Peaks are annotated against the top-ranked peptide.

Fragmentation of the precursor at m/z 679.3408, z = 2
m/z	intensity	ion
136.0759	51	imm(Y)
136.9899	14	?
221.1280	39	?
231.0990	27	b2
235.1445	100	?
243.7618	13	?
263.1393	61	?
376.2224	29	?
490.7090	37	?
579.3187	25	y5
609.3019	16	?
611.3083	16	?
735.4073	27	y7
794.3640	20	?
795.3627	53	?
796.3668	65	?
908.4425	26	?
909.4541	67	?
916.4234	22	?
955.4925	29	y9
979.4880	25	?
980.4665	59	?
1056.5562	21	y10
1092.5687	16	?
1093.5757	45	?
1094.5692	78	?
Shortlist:
- TEATGYGVGFTVR (prob. 90%)
Mods: none
Chemical formula: C60H92N16O20
Calculated mass: 1356.6674 Da
Mass error: -0.2 ppm
Share of listed intensity explained: 18%
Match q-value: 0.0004
Source protein: Glutamate dehydrogenase (CPZ25_017985, A0A4P9CEG8)
Order not shown by the fragments: T1-E2, G5-Y6, G7-V8, G9-R13

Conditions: Sample organism: Eubacterium maltosivorans. Cleaved with trypsin. Measured on Orbitrap Exploris 480 (HCD).